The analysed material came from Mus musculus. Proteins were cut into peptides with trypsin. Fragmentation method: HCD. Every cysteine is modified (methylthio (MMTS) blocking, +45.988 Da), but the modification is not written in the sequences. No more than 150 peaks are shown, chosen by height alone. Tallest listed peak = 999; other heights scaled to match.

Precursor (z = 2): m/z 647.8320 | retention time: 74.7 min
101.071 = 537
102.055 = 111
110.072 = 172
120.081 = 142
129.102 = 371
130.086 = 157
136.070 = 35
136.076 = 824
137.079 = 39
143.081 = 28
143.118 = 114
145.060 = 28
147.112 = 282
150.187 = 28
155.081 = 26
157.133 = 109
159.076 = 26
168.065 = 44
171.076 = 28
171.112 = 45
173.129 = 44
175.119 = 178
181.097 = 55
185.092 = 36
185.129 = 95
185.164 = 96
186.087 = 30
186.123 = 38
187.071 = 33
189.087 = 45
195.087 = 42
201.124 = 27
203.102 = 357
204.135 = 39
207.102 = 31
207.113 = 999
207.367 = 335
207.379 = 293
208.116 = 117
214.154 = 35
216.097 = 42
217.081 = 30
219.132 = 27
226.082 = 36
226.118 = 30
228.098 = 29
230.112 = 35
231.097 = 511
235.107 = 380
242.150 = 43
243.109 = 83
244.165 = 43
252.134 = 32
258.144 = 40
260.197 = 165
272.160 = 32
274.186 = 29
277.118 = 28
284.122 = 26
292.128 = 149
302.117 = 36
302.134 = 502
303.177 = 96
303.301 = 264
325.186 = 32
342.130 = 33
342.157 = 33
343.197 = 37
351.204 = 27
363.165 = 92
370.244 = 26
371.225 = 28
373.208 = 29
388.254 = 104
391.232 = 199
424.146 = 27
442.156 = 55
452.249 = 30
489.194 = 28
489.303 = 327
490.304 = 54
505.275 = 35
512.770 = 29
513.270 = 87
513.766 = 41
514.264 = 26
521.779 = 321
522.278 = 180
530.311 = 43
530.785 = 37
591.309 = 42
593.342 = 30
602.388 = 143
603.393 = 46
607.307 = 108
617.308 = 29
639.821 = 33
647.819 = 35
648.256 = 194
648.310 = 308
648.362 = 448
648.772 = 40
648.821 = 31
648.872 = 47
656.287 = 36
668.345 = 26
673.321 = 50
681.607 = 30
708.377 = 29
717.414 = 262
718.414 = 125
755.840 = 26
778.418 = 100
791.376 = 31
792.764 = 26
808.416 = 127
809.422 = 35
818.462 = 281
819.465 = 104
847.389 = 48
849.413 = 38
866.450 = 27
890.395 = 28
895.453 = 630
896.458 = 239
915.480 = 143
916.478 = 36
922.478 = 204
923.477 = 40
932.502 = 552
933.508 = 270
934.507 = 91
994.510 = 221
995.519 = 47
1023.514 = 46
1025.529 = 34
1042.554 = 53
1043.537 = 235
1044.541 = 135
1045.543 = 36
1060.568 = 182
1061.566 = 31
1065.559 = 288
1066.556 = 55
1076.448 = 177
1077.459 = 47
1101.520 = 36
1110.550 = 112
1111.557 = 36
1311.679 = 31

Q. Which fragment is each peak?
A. 101.071 imm(Q); 129.102 y1-18; 130.086 y1-17; 136.076 imm(Y); 137.079 imm(Y)+i; 147.112 y1; 207.113 a2; 208.116 a2+i; 235.107 b2; 260.197 y2; 325.186 internal-ITQ-18; 343.197 internal-ITQ; 363.165 b3; 370.244 y3-18; 371.225 y3-17; 388.254 y3; 489.303 y4; 490.304 y4+i; 521.779 y9-18^2; 522.278 y9-18^2+i; 530.785 y9^2; 602.388 y5; 603.393 y5+i; 717.414 y6; 718.414 y6+i; 818.462 y7; 819.465 y7+i; 890.395 b8-17; 915.480 y8-17; 916.478 y8-17+i; 932.502 y8; 933.508 y8+i; 934.507 y8+2i; 1042.554 y9-18; 1043.537 y9-17; 1044.541 y9-17+i; 1045.543 y9-17+2i; 1060.568 y9; 1061.566 y9+i

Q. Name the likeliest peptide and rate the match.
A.
1) AYQNTDITQLK (very high)

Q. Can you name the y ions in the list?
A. y1, y2, y3, y4, y5, y6, y7, y8 and y9.

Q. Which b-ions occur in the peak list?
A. b2 and b3.